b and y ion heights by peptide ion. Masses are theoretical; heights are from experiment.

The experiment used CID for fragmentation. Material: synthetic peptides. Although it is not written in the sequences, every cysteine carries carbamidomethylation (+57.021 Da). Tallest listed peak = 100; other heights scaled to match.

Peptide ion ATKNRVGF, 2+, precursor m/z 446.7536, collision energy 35
360.711:100% y6(2+)
592.320:86% y5
411.235:46% y7(2+)
720.415:33% y6
364.214:32% b7(2+)
166.086:21% y1
322.176:19% y3
335.703:19% b6(2+)
415.230:14% b4
571.331:12% b5
173.092:11% b2
223.108:11% y2
478.277:11% y4
286.169:9% b5(2+)
670.399:9% b6
727.421:7% b7
239.642:5% y4(2+)
301.187:4% b3
296.664:2% y5(2+)

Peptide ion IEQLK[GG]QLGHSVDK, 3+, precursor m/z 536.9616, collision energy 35
683.875:100% y11(2+)
748.397:97% y12(2+)
563.304:37% y9(2+)
619.846:35% y10(2+)
243.134:29% b2
642.321:23% y6
731.886:19% b12(2+)
484.277:17% b4
371.193:15% b3
674.373:11% b11(2+)
448.240:9% y4
755.405:8% y7
442.235:7% y8(2+)
585.299:6% y5
726.414:6% b5
262.140:4% y2
378.206:4% y7(2+)
624.838:4% b10(2+)
293.153:3% y5(2+)
321.664:3% y6(2+)
361.208:3% y3
427.740:3% b6(2+)
512.793:3% b8(2+)
581.322:3% b9(2+)
854.473:3% b6
883.463:3% y8
967.557:2% b7
363.711:1% b5(2+)
1024.579:1% b8

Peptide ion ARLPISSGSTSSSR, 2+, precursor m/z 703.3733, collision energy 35
638.398:100% b6
1065.517:90% y11
855.380:64% y9
681.316:49% y7
1178.601:44% y12
529.285:28% b11(2+)
667.855:26% y13(2+)
533.262:21% y11(2+)
551.366:21% b5
768.348:18% y8
228.146:15% b2
616.318:15% b13(2+)
1231.628:15% b13
341.230:13% b3
968.464:13% y10
970.532:10% b10
1144.596:10% b12
589.804:8% y12(2+)
624.295:8% y6
782.452:8% b8
869.484:8% b9
1057.564:8% b11
262.151:5% y2
384.678:5% y8(2+)
435.246:5% b9(2+)
436.215:5% y4
484.736:5% y10(2+)
537.263:5% y5
572.801:5% b12(2+)
725.430:5% b7
349.183:3% y3
363.219:3% b7(2+)
428.194:3% y9(2+)